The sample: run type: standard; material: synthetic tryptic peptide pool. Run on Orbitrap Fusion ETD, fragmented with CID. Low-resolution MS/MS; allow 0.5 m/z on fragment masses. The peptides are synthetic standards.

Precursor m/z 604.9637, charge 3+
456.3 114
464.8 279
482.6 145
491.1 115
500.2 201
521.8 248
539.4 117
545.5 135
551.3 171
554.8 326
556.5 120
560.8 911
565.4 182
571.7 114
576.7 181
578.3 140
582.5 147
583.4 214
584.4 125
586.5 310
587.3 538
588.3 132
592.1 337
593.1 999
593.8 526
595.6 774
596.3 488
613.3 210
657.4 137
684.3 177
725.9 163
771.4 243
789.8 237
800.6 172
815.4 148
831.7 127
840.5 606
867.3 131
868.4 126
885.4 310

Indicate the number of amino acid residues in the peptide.
The peptide is 16 residues long.

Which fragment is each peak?
y4 (500.2), y5 (613.3), y6 (684.3), y7 (771.4), y8 (885.4), y14^2 (800.6), b7 (815.4), b8^2 (464.8), b9^2 (521.8), b10^2 (565.4), b12^2 (657.4), b13^2 (725.9), b15^2 (840.5), b15^3 (560.8)

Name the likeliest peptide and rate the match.
#1 VNKDTQELNSALHQTD	confident

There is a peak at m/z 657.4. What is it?
mz=657.4; ion=b12^2; description=the first 12 residues (VNKDTQELNSAL), charge 2+